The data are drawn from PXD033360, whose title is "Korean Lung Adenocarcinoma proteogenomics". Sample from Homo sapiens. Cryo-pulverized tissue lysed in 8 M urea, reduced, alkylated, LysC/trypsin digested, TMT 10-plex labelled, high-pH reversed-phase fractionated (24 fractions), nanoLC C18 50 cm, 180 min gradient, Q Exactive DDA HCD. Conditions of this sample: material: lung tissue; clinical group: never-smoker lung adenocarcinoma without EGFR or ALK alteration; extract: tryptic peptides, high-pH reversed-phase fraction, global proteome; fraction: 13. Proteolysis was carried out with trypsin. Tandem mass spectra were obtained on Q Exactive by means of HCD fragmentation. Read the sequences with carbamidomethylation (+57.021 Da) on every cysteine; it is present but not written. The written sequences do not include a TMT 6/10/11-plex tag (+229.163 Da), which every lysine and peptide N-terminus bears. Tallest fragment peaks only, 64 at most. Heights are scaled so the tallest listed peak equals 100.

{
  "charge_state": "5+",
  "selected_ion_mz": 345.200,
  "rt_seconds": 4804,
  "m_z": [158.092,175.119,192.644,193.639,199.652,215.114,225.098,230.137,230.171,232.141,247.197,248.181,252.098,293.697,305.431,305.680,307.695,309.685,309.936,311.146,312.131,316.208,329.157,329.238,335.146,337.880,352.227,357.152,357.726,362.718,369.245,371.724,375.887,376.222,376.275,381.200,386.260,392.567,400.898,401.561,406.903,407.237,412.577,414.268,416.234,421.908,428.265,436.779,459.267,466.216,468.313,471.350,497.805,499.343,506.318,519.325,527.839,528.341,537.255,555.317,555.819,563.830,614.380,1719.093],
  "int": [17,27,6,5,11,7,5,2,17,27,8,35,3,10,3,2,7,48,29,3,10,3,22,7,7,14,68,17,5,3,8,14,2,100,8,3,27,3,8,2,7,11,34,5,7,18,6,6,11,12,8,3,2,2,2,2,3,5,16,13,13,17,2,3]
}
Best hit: RVEQIRDHINGR
Confidence: 99%
Calculated monoisotopic mass: 1720.9648 Da | Explained intensity: 44% | Bond coverage: 9 of 11 | Protein: Laminin subunit beta-3 (LAMB3, Q13751) | Location: 1153-1164 | Taxon: Homo sapiens | Observed mass: 1720.964 Da
Fragment annotation: {"y(1)": 175.12, "y(2)": 232.14, "y(4)": 459.27, "y(4)^2+": 230.14, "b(1)^2+": 193.64, "b(3)": 614.38, "b(3)^2+": 307.70, "b(4)^2+": 371.72, "b(5)^2+": 428.27, "b(6)^2+": 506.32, "b(6)^3+": 337.88, "b(7)^2+": 563.83, "b(7)^3+": 376.22, "b(8)^3+": 421.91, "y(1)-NH3": 158.09, "y(2)-NH3": 215.11, "y(3)-NH3": 329.16, "b(2)-NH3": 468.31, "b(4)-H2O^2+": 362.72, "b(6)-NH3^2+": 497.81, "b(7)-NH3^2+": 555.32, "intact tag": 230.17, "b(7)-NH3^2+ iso1": 555.82}